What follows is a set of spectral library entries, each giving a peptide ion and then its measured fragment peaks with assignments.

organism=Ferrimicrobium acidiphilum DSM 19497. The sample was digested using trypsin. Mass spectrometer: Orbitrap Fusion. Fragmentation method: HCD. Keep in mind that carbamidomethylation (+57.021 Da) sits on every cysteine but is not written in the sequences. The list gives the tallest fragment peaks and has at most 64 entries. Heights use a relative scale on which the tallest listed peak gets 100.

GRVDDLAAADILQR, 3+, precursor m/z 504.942
143.0811 10 internal-AA
143.1172 7
171.1124 19
173.3821 9
173.4009 22
175.1184 19 y1
185.1280 5 internal-LA
199.1077 5
201.1243 6 internal-DL-CO
215.1021 5 internal-VD
216.1136 4
217.1369 10
227.1021 7
229.1183 4 internal-DL
246.0913 5
258.1082 12 internal-AAD
270.1811 4
272.1253 4
286.1498 5 y2-NH3
303.1778 18 y2
310.1767 4
314.6752 14
331.1797 6
350.1935 7
364.1910 15 b7++
385.2099 11 y7-NH3++
389.2115 5
399.7057 7 b8++
416.2620 53 y3
419.2096 5
428.2241 4 b4
429.1577 4
464.2663 13
476.2465 30
495.2576 4
499.2646 4 precursor-NH3+++
529.3466 43 y4
543.2535 44 b5
577.3165 19
614.2898 9
614.8097 9
623.3160 47
644.3746 92 y5
656.3379 69 b6
665.3237 7
667.3234 8
687.3569 5
699.3786 12 a7
715.4122 76 y6
727.3742 100 b7
738.3436 95
766.3798 13
770.4130 7 a8
786.4500 62 y7
798.4109 48 b8
800.4285 5
823.4375 6
837.4110 25
857.4858 13 y8
869.4503 7 b9
876.4269 4
894.4340 70
927.5287 14
984.4751 35 b10
Conf.: 99%

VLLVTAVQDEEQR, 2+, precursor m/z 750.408
173.0926 2 internal-TA
173.3966 16
175.1186 3 y1
185.1645 25 a2
201.1236 3 internal-VT
213.1595 49 b2
227.1758 4 internal-LL
228.1343 4 internal-VQ
254.1507 2
265.7251 2
281.2222 6
296.1971 4 internal-LVT-H2O
303.1770 6 y2
306.1451 5
314.2068 5 internal-LVT
326.2438 39 b3
326.2857 3
367.2340 6
385.2443 4 internal-LVTA
397.3197 4 a4
409.2808 3
413.2753 3
419.2293 3
425.3132 5 b4
429.2436 2
432.2209 6 y3
452.2120 3 y7++
480.3158 4
481.3277 2
484.3132 4
488.2527 3
498.3275 4
516.2471 6
526.3636 4 b5
533.2704 4
538.2503 2 y9++
561.2634 12 y4
579.3873 6 b6-H2O
583.3761 2
588.2955 2
597.3963 6 b6
601.3352 2
618.3695 2
629.3418 2
635.3302 3 y11-H2O++
635.8304 3 y11-H2O++ 13C
646.3630 5
676.2932 15 y5
786.3330 4 y6-H2O
787.3323 6
804.3508 32 y6
849.3561 2
903.4182 43 y7
957.4523 2
974.4558 42 y8
1032.4867 2
1057.5134 2
1058.4810 4 y9-NH3
1059.5065 2
1075.5024 100 y9
1157.5588 2
1174.5723 44 y10
1287.6538 21 y11
1288.6570 24 y11 13C
Conf.: 99%

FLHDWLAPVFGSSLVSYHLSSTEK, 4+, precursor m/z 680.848
169.1325 16 internal-PV-CO
173.3877 13
173.4069 5
197.1275 11 internal-PV
235.1069 12
344.1958 4 internal-PVF
392.7101 8
401.2089 4 y7++
417.1408 4
428.2292 9
435.1507 11
455.2353 3
464.2405 3 y4
476.7550 7
490.7536 19 b8++
506.2240 5
513.2453 4 b4
526.2659 3
526.7609 3
534.2208 13
540.2900 3 b9++
541.9392 4
551.2685 8 y5
552.2626 3
562.2554 3
575.7903 7 y10++
613.3167 49 y17+++
623.2955 3
632.3303 5 y11++
664.3493 7 y6
671.3328 4 a5
675.3387 4
675.8489 10 y12++
676.8439 4 b12-H2O++
699.3256 10 b5
719.3665 18 y13++
736.3769 6
738.8705 6 y14-H2O++
747.8765 58 y14++
770.3657 10
784.4109 5 a6
801.4103 13 y7
803.4044 5
812.4092 30 b6
819.8459 4
821.4114 100 y15++
826.5047 43
855.4491 7 a7
870.9453 18 y16++
883.4468 72 b7
893.3819 4
919.4733 32 y17++
925.5696 7
964.4721 8 y8
966.9180 3
1041.5978 3
1051.5087 39 y9
1079.5686 23 b9
1097.6180 13
1098.6252 17
1150.5757 20 y10
1263.6727 4
1350.6885 5 y12
1495.7389 4
Conf.: 99%